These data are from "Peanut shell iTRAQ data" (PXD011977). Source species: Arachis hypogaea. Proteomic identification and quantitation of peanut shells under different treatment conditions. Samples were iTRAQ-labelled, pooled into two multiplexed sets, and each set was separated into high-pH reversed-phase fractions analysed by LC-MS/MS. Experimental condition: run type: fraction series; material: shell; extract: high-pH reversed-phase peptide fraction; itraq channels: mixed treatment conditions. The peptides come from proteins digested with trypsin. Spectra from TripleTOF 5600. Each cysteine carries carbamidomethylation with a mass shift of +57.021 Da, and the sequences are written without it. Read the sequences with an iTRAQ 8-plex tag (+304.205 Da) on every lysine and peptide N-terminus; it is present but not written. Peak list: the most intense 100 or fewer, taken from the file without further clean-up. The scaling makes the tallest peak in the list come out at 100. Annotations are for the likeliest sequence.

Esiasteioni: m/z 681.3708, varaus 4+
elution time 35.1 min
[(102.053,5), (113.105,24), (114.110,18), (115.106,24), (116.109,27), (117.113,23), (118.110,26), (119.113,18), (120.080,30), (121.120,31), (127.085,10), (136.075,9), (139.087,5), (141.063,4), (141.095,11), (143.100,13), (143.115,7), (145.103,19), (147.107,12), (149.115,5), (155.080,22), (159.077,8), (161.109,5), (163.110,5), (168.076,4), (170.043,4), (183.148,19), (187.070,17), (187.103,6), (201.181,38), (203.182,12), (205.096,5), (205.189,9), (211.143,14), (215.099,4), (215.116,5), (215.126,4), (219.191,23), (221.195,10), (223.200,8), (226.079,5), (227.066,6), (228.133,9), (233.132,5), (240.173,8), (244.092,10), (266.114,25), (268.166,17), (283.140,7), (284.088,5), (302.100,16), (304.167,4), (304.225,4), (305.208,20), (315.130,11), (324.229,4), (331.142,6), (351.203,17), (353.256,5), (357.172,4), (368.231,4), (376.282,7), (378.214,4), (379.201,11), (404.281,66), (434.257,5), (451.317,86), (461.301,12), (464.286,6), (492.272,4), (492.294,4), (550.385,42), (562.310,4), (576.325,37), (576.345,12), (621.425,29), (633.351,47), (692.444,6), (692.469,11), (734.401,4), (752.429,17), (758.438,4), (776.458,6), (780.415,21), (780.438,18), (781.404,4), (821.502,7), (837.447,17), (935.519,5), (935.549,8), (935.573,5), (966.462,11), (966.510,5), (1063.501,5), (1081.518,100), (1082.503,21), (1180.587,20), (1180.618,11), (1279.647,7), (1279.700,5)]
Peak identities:
113.105	reporter
114.110	reporter
115.106	reporter
116.109	reporter
117.113	reporter
118.110	reporter
119.113	reporter
121.120	reporter
155.080	GP internal
159.077	GE-CO internal
183.148	PL-CO internal
187.070	GE internal
205.096	GF internal
211.143	PL internal
228.133	VQ internal
244.092	NE internal
268.166	GPL internal
283.140	QGP internal
284.088	GED-H2O internal
302.100	GED internal
315.130	NEA internal
324.229	PLI internal
376.282	a1
404.281	b1
451.317	y1
461.301	b2
550.385	y2
576.325	b3
621.425	y3
633.351	b4
692.469	y4
752.429	a5
780.415	b5
821.502	y5
837.447	b6
935.549	y6
1063.501	b8-H2O
1081.518	b8
1180.587	b9
1279.647	b10
Best candidate: VGDGFGEDVVQGPLINEAAVK
Probability: 99%
Mods: only the fixed ones | Calculated monoisotopic mass: 2721.4799 Da | Explained intensity: 62% | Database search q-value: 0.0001 | From protein: Succinate-semialdehyde dehydrogenase (Ahy_A07g035935, A0A445CEU3) | Location: 371-391 | Taxon: Arachis hypogaea | Observed mass: 2721.454 Da | Residues the ladder does not order: E7-D8, Q11-I15